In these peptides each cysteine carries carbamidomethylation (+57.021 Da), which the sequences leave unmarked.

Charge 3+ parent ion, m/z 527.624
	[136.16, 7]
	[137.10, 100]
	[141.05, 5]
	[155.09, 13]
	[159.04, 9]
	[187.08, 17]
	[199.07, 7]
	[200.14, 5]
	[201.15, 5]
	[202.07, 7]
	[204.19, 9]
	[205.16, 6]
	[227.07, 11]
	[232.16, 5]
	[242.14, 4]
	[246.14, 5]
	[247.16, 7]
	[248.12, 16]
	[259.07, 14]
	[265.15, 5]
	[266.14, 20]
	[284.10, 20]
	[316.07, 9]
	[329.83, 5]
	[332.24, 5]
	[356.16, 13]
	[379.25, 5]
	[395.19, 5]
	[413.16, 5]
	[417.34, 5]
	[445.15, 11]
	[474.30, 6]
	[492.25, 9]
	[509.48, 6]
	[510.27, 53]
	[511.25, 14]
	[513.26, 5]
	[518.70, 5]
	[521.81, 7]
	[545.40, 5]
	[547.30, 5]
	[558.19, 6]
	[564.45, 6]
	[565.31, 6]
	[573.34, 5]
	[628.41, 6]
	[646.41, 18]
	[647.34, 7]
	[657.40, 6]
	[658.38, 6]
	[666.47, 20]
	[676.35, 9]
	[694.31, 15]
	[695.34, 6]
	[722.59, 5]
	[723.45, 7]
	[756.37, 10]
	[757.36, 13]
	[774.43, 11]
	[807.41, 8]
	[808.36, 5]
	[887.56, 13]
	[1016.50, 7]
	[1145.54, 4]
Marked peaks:
* 155.09 = y1
* 284.10 = y2
* 413.16 = y3
* 510.27 = y4
* 646.41 = y5
* 774.43 = y6
* 259.07 = y6^3
* 887.56 = y7
* 1016.50 = y8
* 1145.54 = y9
* 573.34 = y9^2
* 666.47 = y11^2
* 565.31 = b5
* 694.31 = b6
* 807.41 = b7
* 137.10 = y1-H2O
* 266.14 = y2-H2O
* 492.25 = y4-H2O
* 628.41 = y5-H2O
* 756.37 = y6-H2O
* 757.36 = y6-NH3
* 232.16 = b2-H2O
* 547.30 = b5-H2O
* 676.35 = b6-H2O
* 511.25 = y4 isotope
* 647.34 = y5 isotope
* 695.34 = b6 isotope
* 808.36 = b7 isotope
First choice: K[Label:13C(6)15N(2)]IGEEEIQK[Label:13C(6)15N(2)]PEEK[Label:13C(6)15N(2)]
Match probability: 99%
PTMs: a heavy SILAC label on K1, a heavy SILAC label on K9 and a heavy SILAC label on K13; Chemical formula: C49[13C]18H113N11[15N]6O25; From protein: Splicing factor 3A subunit 1 (SF3A1, Q15459); Residues: 487-499; Species: Homo sapiens; Order not shown by the fragments: K1-I2, G3-E4

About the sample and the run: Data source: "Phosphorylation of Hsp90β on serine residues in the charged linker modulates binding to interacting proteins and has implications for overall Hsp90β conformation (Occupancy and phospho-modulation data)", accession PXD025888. Organism(s): Homo sapiens. Acquisition was done on Orbitrap Fusion. Expect fragment mass errors of up to 0.5 m/z.